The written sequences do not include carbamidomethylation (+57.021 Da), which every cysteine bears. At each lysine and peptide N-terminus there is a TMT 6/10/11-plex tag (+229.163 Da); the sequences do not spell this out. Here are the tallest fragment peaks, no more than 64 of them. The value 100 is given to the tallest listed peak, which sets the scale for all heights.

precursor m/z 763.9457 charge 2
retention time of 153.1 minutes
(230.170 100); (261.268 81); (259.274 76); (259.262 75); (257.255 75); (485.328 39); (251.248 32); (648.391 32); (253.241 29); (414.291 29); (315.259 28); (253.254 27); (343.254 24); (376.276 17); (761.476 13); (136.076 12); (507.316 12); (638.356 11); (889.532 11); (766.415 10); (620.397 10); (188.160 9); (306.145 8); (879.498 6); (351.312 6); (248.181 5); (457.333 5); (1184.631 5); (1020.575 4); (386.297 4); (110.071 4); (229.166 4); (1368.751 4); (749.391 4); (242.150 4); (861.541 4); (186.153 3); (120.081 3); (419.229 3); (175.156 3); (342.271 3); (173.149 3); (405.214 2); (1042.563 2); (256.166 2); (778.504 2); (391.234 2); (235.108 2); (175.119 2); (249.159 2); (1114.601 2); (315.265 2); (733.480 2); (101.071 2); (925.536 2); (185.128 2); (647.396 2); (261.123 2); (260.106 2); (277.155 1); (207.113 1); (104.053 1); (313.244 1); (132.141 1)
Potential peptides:
- IAAYIQMMK - 99%
Modified residues: only the fixed ones; Molecular formula: C64[13C]8H121N13[15N]2O16S2; Calculated mass: 1525.8766 Da; Matched intensity: 46%; Cleavages seen: 8 of 8; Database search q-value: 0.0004; Source protein: Vitellogenin domain-containing protein (MGAL_10B068583, A0A8B6DJL7); Protein positions: 429-437; Taxon: Mytilus galloprovincialis; Precursor neutral mass: 1525.877 Da
Assigned peaks:
- imm Q, 101.071
- imm M, 104.053
- imm Y, 136.076
- tag ion, 230.170
- internal-AAY, 306.145
- a1, 315.259
- b1, 343.254
- y1, 376.276
- a2, 386.297
- internal-YIQ, 405.214
- b2, 414.291
- internal-AAYI, 419.229
- a3, 457.333
- b3, 485.328
- y2, 507.316
- a4, 620.397
- y3, 638.356
- b4, 648.391
- a5, 733.480
- y4-NH3, 749.391
- b5, 761.476
- y4, 766.415
- a6, 861.541
- y5, 879.498
- b6, 889.532
- b7, 1020.575
- y6, 1042.563
- y8, 1184.631

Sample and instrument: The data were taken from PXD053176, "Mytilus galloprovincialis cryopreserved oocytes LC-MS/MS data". Derived from Mytilus galloprovincialis. Sample details: material: oocytes; multiplexed conditions: seawater control, DMSO 1.5 M, ethylene glycol 1.5 M, each cryoprotectant with flash freezing or monitored slow freezing; fraction: 8. Digestion of the proteins employed trypsin. Instrument = LTQ Orbitrap Elite.